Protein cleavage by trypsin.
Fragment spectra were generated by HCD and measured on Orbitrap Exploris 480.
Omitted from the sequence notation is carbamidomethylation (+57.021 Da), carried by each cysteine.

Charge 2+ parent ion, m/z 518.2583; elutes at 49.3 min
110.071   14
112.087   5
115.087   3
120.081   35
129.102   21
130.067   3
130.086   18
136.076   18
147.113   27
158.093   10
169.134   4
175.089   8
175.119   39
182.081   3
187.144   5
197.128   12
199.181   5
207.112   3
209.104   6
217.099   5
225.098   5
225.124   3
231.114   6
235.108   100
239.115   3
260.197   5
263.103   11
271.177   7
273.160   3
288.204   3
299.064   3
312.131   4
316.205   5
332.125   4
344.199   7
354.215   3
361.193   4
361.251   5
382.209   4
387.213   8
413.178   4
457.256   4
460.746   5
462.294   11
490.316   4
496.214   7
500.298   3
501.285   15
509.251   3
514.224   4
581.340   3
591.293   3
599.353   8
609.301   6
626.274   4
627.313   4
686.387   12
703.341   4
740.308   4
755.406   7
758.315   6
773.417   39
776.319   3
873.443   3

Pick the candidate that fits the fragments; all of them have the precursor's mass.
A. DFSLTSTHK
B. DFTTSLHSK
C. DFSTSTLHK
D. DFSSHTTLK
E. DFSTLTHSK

Best fit: D
For the b and y ions, the match counts are 6 for A, 5 for B, 6 for C, 10 for D and 6 for E.

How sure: very strong
Ions assigned: H immonium at 110.071, F immonium at 120.081, y1-18 at 129.102, y1-17 at 130.086, y1 at 147.113, int. SH at 225.098, a2 at 235.108, int. HT at 239.115, y2 at 260.197, b2 at 263.103, int. SSH at 312.131, b3-18 at 332.125, y7^2 at 387.213, int. SSHT at 413.178, y8^2 at 460.746, y4 at 462.294, precursor-18^2 at 509.251, y5-18 at 581.340, y5 at 599.353, y6 at 686.387, y7-18 at 755.406, b7-18 at 758.315, y7 at 773.417, b7 at 776.319